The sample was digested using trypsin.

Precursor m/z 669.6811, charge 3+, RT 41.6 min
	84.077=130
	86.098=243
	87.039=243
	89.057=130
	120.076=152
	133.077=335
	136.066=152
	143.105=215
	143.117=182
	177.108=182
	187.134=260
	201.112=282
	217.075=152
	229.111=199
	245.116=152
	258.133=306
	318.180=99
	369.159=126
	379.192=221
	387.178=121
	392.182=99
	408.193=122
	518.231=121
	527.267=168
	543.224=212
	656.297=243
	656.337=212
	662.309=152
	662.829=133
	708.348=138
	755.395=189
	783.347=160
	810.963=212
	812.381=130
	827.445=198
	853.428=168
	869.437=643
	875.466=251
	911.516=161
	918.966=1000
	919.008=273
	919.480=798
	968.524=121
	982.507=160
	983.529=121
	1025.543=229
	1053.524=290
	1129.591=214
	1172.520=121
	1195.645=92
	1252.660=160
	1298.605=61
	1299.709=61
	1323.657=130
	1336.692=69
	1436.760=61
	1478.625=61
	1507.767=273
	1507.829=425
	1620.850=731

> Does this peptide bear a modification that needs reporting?
Yes. On the peptide: carbamidomethylation on H8 and carbamidomethylation on C15.

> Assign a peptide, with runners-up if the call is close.
GLSELALH[Carbamidomethyl]FLGGVLC[Carbamidomethyl]HAR (90%)

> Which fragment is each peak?
- imm L/I, 86.098
- a2, 143.117
- internal-FLG, 318.180
- y5, 656.337
- y6, 755.395
- y8, 869.437
- y15^2+, 875.466
- y16^2+, 918.966
- y9, 982.507
- b9, 1025.543
- y10, 1129.591
- b11, 1195.645
- b12, 1252.660
- y11, 1323.657
- y12, 1436.760
- y13, 1507.767
- y14, 1620.850

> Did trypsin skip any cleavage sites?
Missed cleavages: none.

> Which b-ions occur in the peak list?
b9, b11 and b12.

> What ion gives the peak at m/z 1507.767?
For m/z 1507.767, the assignment is y13: the last 13 residues (ALHFLGGVLCHAR), charge 1+.

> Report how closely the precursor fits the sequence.
The theoretical m/z is 669.6913, which gives an error of -15.2 ppm.